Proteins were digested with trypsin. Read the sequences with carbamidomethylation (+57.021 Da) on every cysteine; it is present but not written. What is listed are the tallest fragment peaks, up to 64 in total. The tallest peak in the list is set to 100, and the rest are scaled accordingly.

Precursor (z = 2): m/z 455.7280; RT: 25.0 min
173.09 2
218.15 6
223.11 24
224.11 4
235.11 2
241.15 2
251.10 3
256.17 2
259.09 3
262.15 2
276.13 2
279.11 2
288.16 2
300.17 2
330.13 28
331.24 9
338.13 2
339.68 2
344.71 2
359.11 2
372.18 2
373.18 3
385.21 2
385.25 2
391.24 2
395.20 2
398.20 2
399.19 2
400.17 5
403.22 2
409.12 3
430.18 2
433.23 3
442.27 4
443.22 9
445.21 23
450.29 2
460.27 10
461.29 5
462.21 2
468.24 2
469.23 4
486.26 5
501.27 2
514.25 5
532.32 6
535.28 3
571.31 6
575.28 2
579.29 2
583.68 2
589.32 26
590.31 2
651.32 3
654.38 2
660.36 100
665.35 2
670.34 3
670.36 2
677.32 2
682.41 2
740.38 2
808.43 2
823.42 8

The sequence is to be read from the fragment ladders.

At charge 2+, a precursor m/z of 455.7280 gives a neutral mass of 909.441 Da.

y series, read from the C-terminus, starting from water plus a proton (19.018):
y2 218.15: +199.13 = maybe A + K; order not shown
y3 331.24: +113.09 = L/I
y4 460.27: +129.03 = E
y5 589.32: +129.05 = E
y6 660.36: +71.04 = A
y7 823.42: +163.06 = Y
MH+ - last y ion: 87.03 = S

Sequence with mass gaps: SYAEEL[199.13]. Read L as L or I.

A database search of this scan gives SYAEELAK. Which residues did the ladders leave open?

199.13: AK, 199.132 by calculation
Calculated mass 909.444 Da; observed 909.441 Da.

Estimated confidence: very strong, 99%
Ions assigned:
218.15  y2
223.11  a2
235.11  internal-YA
251.10  b2
259.09  internal-EE
330.13  internal-AEE
331.24  y3
372.18  internal-EEL
442.27  y4-H2O
443.22  internal-AEEL
460.27  y4
571.31  y5-H2O
589.32  y5
660.36  y6
823.42  y7